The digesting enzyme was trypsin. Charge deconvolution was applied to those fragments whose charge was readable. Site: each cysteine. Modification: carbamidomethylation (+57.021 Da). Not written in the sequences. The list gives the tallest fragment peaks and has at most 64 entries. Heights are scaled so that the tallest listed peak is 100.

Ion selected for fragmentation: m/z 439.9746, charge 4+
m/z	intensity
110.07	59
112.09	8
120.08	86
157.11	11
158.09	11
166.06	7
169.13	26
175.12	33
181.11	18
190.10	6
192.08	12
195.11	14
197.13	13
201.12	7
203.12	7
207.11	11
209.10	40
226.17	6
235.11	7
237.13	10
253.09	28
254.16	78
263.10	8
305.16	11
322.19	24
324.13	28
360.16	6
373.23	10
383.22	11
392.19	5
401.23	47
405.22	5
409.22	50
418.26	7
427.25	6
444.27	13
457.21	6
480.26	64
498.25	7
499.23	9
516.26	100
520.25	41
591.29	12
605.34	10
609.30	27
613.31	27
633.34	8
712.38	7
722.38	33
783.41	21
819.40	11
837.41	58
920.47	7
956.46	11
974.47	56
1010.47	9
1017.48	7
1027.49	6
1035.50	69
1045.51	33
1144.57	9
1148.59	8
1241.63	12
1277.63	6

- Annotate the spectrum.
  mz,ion
110.07,imm(H)
112.09,imm(R-NH3)
120.08,imm(F)
157.11,y1-H2O
158.09,y1-NH3
169.13,int PV-CO
175.12,y1
181.11,int AH-CO
197.13,int PV
207.11,int SF-CO
209.10,int AH
226.17,a2
235.11,int SF
237.13,b2-NH3
253.09,int HD
254.16,b2
263.10,int FD
305.16,y2-NH3
322.19,y2
324.13,int AHD
360.16,int PFD
373.23,a3
383.22,b3-H2O
392.19,y3-NH3
401.23,b3
405.22,int PVAH
409.22,y3
457.21,int PFDP
480.26,y4
498.25,b4-H2O
499.23,b4-NH3
516.26,b4
520.25,int PVAHD
591.29,y5-H2O
609.30,y5
613.31,b5
633.34,int PVAHDL
712.38,b6
722.38,y6
783.41,b7
819.40,y7-H2O
837.41,y7
920.47,b8
956.46,y8-H2O
974.47,y8
1017.48,b9-H2O
1027.49,y9-H2O
1035.50,b9
1045.51,y9
1144.57,y10
1148.59,b10
1241.63,y11
1277.63,b11

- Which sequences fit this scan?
  RPFDPVAHDLEASFR
Certainty: 99%
Close rivals: none found

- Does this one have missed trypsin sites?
  No.

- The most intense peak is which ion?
  Peak m/z 516.26 -> b4: the first 4 residues (RPFD), charge 1+.

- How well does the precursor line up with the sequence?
  From the calculated m/z, 439.9746, an error of 0.0 ppm follows.

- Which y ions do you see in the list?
  y1, y2, y3, y4, y5, y6, y7, y8, y9, y10 and y11.